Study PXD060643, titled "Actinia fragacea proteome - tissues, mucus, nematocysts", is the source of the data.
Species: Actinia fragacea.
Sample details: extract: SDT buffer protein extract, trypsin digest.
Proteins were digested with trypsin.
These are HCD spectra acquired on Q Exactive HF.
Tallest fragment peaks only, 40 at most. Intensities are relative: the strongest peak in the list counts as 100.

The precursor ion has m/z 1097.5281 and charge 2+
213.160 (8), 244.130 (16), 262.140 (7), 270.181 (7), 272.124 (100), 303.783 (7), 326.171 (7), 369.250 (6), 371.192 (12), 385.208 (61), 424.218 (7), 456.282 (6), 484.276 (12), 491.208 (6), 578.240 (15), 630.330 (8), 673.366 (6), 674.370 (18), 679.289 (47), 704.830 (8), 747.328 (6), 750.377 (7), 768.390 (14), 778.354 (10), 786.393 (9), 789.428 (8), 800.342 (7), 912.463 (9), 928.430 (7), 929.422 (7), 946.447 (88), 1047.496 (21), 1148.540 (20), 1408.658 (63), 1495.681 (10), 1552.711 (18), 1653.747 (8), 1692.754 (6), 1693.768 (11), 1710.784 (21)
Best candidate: DGVIVGTGSPYTTPAVTSNDDK (99%)
PTMs: none
Theoretical neutral mass: 2193.0437 Da
Matched intensity: 87%
Interpreted peaks: y2 262.140, y4 491.208, y5 578.240, y6 679.289, y7 778.354, y9 946.447, y10 1047.496, y11 1148.540, y13 1408.658, y13++ 704.830, y14 1495.681, y15 1552.711, y16 1653.747, y17 1710.784, b3 272.124, b4 385.208, b5 484.276, b9 786.393, y9-H2O 928.430, y9-NH3 929.422, y17-H2O 1692.754, y17-NH3 1693.768, b9-H2O 768.390, a3 244.130, a5 456.282, internal-VI 213.160, internal-GVI 270.181, internal-GVIV 369.250, internal-TTPA 371.192